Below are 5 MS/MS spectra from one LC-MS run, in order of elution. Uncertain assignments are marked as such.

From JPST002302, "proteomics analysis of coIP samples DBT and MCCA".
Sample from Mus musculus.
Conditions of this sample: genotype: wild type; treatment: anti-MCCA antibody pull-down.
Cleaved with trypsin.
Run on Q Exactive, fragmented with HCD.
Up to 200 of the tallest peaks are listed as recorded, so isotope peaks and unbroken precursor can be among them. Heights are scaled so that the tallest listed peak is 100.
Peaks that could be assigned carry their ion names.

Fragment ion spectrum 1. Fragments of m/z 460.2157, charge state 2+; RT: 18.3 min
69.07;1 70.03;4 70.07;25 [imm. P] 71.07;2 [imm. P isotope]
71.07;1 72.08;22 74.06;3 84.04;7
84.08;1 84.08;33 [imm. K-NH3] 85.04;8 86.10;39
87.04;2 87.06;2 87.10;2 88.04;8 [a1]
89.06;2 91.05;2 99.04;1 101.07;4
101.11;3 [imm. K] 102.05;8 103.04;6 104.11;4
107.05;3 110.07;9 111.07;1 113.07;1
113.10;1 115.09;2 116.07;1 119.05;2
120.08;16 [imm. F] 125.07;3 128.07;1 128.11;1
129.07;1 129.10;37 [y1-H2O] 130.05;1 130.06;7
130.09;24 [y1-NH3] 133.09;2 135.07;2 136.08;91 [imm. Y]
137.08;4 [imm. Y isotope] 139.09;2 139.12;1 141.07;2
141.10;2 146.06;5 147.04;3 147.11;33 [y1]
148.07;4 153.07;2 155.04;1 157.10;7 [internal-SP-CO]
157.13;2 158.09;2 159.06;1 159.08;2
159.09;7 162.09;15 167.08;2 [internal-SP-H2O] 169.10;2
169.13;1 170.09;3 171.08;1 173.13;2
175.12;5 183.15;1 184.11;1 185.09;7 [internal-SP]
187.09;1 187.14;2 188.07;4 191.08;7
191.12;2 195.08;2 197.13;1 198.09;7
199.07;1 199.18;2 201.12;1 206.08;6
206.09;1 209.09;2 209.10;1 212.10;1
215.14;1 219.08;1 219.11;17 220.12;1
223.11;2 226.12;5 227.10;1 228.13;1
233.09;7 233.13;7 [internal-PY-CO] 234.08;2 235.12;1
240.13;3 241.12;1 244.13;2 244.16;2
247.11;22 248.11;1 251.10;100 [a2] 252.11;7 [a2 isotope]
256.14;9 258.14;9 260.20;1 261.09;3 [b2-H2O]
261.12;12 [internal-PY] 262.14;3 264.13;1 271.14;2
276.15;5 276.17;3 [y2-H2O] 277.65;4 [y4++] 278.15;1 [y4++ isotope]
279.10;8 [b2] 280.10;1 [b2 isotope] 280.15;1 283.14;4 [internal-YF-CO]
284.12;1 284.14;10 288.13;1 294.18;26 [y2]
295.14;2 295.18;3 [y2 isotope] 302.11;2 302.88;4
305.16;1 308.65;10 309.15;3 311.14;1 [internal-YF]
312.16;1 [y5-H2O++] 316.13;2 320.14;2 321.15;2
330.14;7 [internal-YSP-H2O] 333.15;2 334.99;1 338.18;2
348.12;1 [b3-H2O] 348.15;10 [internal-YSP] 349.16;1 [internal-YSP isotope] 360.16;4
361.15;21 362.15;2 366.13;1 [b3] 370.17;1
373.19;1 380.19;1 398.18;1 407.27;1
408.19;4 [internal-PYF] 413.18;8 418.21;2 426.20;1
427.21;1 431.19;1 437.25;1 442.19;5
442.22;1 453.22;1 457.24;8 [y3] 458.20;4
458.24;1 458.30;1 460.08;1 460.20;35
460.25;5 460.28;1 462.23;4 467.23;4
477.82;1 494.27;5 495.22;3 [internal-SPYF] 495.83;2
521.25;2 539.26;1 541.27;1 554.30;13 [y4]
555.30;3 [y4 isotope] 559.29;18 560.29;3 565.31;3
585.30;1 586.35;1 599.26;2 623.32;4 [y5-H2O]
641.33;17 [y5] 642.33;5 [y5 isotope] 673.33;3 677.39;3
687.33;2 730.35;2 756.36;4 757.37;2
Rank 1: DYSPYFK
Confidence: 80%
Competing matches: anything else (confidence 20%)
Observed mass: 918.417 Da

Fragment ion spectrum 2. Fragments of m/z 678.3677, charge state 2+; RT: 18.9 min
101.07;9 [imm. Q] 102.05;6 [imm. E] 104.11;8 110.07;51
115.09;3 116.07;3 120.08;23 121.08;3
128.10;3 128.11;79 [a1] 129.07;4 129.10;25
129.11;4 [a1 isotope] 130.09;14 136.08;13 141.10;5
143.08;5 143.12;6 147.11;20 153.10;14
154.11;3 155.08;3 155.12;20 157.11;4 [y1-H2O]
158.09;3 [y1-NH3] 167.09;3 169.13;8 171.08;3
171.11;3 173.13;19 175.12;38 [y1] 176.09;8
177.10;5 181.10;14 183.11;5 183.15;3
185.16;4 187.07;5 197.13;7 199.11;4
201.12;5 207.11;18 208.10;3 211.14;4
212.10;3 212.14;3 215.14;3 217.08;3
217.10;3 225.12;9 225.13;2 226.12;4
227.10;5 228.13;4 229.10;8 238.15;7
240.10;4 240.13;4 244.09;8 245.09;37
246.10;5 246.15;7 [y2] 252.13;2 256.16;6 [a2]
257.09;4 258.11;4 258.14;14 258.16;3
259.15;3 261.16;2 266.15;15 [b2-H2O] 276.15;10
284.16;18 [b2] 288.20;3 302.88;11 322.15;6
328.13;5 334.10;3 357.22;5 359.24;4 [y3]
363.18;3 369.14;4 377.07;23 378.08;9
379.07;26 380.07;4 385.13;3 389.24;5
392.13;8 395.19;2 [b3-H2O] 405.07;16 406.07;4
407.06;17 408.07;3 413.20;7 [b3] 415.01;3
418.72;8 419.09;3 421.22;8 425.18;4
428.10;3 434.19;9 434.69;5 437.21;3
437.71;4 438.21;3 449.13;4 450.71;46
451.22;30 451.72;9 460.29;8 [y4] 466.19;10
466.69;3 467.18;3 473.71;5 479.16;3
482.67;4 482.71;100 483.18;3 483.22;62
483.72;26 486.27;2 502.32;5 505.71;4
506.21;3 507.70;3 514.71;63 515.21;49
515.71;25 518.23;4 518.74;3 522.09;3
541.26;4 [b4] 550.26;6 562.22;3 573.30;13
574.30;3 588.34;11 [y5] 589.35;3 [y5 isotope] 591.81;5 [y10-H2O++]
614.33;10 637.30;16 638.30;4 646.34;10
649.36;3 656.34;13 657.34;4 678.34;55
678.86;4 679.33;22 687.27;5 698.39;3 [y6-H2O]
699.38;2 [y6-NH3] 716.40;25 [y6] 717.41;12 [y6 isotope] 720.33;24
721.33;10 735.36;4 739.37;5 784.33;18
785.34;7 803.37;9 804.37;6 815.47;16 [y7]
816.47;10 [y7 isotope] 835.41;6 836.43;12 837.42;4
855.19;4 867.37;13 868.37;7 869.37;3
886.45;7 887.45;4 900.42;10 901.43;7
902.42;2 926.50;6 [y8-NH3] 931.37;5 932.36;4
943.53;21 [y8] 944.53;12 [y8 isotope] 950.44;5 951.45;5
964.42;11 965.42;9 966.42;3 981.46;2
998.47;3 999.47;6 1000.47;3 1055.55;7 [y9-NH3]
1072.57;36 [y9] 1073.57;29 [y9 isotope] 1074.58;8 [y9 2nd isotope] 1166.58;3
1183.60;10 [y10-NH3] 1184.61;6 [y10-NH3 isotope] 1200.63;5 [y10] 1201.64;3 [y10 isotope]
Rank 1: [+42.0106]-IQEQVQQTLAR
Confidence: 85%
Competing matches: anything else (confidence 15%)
Chemical formula: C57H98N18O20
Calculated monoisotopic mass: 1354.7205 Da
Observed mass: 1354.721 Da

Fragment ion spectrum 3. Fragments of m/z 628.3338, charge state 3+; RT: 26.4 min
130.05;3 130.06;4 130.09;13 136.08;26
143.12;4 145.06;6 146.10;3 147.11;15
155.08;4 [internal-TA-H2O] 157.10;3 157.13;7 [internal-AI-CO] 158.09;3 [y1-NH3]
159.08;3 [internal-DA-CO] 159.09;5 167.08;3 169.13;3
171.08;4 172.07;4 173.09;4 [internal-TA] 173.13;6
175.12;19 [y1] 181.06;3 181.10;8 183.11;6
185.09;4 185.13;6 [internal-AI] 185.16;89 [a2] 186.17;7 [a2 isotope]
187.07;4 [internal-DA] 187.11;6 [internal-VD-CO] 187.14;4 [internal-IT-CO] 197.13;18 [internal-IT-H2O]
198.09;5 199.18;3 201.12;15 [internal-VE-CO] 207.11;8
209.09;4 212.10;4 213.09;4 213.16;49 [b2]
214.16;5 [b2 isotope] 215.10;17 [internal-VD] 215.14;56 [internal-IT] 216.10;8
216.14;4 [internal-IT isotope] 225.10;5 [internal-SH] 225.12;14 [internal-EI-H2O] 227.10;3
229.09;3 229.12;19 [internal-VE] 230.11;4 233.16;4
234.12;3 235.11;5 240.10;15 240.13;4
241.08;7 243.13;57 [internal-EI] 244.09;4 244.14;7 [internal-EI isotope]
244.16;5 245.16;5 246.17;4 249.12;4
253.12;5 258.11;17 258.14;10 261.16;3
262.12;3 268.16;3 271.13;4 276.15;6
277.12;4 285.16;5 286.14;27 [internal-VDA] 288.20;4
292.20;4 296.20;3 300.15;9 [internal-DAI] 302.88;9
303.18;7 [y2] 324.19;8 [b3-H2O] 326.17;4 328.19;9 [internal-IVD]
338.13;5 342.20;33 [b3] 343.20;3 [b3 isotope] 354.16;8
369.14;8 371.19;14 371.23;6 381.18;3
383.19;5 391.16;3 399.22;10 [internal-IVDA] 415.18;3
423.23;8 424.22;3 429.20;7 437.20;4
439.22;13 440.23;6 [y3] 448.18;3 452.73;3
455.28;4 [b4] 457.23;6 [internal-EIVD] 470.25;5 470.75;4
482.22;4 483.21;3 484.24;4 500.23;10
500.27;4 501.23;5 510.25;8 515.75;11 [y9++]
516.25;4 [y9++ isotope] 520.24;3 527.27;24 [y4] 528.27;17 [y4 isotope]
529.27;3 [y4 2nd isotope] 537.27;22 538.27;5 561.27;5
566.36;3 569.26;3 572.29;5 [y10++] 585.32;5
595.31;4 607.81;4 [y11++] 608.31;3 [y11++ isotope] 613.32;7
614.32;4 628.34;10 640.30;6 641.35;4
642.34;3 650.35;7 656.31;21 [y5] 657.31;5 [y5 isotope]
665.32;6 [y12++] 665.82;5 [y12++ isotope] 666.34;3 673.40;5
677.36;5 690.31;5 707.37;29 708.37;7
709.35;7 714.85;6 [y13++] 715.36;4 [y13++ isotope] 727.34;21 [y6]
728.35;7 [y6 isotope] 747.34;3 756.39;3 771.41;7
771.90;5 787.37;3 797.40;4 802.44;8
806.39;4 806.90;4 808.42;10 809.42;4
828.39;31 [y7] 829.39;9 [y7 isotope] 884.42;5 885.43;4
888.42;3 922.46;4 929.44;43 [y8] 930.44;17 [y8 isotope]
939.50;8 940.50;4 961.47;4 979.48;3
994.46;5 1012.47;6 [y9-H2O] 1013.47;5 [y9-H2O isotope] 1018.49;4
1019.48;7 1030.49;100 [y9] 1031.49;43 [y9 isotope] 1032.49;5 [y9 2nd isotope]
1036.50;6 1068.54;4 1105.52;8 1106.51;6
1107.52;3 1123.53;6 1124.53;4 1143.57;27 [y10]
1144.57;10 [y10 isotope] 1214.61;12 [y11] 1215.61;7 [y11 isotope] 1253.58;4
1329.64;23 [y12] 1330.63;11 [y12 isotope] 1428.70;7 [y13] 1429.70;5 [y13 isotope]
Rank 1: IVEIVDAITTTAQ[+0.9840]SHQR
Confidence: 99%
Chemical formula: C80H135N23O29
Calculated monoisotopic mass: 1881.9796 Da
Observed mass: 1881.980 Da

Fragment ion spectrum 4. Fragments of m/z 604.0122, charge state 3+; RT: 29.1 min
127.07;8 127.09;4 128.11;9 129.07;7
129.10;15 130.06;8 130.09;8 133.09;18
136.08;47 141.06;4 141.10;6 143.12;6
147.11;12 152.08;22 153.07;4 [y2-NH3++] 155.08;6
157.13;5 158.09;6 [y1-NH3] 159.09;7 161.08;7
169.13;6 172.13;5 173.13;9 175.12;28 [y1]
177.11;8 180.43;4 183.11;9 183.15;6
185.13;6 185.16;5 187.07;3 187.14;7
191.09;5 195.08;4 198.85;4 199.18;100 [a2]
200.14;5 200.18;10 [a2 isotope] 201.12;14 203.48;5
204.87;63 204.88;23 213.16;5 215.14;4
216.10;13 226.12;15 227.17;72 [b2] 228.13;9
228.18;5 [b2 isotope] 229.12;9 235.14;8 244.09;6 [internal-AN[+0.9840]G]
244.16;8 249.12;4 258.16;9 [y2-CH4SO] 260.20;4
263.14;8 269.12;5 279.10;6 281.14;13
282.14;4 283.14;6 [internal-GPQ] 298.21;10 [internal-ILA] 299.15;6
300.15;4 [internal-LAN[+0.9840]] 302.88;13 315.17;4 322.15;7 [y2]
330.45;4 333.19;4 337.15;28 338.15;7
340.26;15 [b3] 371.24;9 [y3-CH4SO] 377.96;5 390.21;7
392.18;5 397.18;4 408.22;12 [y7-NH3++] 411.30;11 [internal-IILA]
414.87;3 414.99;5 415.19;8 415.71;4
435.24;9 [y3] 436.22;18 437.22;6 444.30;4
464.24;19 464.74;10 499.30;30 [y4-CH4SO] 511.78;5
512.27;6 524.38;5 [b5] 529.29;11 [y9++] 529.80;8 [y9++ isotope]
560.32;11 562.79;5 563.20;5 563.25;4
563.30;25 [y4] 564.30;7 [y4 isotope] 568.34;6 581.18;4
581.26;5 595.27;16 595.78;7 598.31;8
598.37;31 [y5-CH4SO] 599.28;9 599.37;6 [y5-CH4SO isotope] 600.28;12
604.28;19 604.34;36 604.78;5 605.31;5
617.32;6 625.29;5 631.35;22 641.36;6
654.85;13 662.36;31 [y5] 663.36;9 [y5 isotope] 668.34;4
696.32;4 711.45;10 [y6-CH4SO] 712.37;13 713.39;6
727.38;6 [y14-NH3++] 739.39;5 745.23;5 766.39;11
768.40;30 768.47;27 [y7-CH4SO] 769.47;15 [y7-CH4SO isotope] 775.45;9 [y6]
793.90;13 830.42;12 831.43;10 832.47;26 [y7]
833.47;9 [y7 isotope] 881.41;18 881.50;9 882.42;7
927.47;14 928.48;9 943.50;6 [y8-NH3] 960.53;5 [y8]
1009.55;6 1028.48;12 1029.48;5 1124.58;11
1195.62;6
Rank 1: LIILAN[+0.9840]GGPQGLVQIM[+15.9949]R
Confidence: 90%
Chemical formula: C80H140N22O23S
Calculated monoisotopic mass: 1809.0182 Da
Observed mass: 1809.015 Da

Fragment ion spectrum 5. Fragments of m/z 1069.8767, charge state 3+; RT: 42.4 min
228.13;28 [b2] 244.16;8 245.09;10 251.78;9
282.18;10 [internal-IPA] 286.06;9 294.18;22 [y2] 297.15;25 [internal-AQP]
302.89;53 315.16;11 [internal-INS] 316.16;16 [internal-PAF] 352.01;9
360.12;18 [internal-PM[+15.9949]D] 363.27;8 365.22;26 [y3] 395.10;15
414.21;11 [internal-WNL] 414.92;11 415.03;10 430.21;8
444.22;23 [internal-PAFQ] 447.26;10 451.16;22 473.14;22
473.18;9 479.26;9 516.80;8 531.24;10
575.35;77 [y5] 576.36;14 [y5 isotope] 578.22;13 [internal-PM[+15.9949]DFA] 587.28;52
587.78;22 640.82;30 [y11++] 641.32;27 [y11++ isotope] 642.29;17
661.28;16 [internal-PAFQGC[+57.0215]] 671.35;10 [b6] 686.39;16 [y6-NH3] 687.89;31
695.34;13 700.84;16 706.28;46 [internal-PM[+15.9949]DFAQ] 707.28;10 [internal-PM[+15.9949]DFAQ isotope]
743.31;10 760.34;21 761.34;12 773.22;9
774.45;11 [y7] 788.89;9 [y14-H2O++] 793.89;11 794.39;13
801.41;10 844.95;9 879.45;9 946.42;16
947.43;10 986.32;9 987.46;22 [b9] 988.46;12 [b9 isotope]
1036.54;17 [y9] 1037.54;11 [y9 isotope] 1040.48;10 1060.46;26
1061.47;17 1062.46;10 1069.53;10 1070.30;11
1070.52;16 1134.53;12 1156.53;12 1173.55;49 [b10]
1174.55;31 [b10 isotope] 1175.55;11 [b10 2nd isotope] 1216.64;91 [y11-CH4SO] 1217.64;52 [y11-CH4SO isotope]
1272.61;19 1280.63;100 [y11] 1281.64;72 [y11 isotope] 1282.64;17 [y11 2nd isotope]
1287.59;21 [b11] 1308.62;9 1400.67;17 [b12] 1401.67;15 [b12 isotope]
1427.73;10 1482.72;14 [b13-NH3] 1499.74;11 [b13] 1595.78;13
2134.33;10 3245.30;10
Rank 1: NIPAFQGC[+57.0215]VWNLVINSIPM[+15.9949]DFAQPIAFK selected as M+1
Confidence: 55%
Competing matches: NIPAFQGC[+57.0215]VWNLVIN[+0.9840]SIPM[+15.9949]DFAQPIAFK (confidence 30%)
Deamidation and a 13C precursor both add about 1 Da.
Observed mass: 3206.608 Da (M+1 peak)